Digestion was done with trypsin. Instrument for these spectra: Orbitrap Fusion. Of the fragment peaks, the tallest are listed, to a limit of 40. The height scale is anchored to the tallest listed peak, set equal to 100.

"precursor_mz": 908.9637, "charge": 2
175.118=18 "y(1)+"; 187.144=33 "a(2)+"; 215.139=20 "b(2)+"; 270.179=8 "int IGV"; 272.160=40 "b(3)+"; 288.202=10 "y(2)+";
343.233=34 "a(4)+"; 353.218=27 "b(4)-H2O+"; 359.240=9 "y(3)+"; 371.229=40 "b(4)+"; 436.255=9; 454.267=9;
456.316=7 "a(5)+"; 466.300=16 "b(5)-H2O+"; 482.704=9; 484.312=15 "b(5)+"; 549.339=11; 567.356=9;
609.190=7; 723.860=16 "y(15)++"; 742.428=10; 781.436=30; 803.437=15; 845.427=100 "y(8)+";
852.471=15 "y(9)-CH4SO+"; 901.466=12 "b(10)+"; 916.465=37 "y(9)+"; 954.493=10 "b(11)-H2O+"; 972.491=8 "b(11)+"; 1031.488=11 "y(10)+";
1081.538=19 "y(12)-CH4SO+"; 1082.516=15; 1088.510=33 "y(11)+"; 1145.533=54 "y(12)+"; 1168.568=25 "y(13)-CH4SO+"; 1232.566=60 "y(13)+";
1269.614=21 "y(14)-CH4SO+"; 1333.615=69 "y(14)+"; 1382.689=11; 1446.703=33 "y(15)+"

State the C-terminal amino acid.
R, that is, arginine.

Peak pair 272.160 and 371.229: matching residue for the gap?
Delta = 99.069; match: valine (V) (residue mass 99.068).

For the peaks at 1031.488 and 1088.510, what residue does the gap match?
The gap is 57.022, which matches glycine (G), residue mass 57.021.

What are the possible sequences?
TIGVLTSGGDAPGM[Oxidation]NAAIR
Conf.: 0.99

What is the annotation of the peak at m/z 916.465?
That's y(9)+ at m/z 916.465, in other words the last 9 residues (APGMNAAIR), charge 1+.